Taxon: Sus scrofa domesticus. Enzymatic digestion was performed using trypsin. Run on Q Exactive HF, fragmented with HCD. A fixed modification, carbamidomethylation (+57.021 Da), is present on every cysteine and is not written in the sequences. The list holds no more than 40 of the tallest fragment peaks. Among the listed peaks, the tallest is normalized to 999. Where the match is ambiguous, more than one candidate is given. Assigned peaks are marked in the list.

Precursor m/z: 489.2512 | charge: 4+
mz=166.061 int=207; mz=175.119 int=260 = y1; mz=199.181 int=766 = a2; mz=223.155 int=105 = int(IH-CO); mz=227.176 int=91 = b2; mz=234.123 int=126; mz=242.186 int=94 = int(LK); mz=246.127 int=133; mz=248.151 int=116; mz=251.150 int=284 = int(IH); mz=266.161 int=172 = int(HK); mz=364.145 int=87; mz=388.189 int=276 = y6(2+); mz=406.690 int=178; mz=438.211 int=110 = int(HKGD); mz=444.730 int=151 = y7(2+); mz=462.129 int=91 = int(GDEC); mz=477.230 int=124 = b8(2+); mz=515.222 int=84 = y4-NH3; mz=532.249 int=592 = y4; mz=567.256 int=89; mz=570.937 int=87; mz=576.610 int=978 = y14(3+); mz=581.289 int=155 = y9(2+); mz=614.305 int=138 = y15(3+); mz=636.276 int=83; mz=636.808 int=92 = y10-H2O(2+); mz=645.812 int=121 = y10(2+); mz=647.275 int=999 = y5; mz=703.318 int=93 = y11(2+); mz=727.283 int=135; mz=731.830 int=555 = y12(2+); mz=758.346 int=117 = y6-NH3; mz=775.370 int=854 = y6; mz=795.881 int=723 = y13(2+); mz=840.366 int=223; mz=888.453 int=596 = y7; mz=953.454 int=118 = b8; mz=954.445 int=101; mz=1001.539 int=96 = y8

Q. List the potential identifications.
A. IIHKGDECILKDNNER
ID confidence: 99%
Alternatives: none

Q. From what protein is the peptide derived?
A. Desmoplakin (A0A480EUM4), residues 484 to 499; the same sequence is also encoded elsewhere (other genes: 6).

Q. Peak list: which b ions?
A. b2 and b8.

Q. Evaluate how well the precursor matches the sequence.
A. The error is +1.0 ppm relative to the theoretical m/z of 489.2507.